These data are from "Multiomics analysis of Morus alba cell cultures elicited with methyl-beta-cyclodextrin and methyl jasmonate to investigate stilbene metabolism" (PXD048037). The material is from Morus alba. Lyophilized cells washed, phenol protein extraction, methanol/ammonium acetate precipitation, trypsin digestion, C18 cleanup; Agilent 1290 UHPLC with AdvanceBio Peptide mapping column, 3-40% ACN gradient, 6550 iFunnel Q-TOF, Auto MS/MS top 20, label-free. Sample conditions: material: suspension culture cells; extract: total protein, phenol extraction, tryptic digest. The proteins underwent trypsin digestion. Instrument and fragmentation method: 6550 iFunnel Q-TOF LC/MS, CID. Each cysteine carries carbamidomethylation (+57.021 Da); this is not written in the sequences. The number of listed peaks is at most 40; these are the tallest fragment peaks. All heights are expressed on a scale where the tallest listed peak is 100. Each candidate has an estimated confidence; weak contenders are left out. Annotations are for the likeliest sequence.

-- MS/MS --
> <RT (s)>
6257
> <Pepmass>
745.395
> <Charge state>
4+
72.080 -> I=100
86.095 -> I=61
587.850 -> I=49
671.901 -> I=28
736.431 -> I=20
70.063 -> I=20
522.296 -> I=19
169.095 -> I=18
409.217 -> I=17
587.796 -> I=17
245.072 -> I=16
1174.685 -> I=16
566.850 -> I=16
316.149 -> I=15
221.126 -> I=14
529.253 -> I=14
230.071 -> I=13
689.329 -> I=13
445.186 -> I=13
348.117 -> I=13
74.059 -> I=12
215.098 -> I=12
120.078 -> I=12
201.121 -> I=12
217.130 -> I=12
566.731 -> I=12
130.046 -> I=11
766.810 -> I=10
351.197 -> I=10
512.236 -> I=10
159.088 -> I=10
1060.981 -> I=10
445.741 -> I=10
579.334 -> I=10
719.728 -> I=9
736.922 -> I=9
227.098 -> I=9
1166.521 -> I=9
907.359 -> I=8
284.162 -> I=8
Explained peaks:
409.217,y3
522.296,y4
736.431,y6
1174.685,y10
587.850,y10^2
671.901,y12^2
215.098,b2
316.149,b3
579.334,y10-17^2
169.095,int. PA
201.121,int. TV
70.063,immonium P
72.080,immonium V
74.059,immonium T
86.095,immonium L/I
120.078,immonium F
What it could be:
  VDTNSNLFTTVTVDEPAPGLK(+43.01)TILSFR (prob. 0.35)
  something else (prob. 0.65)
Measured neutral mass: 2977.551 Da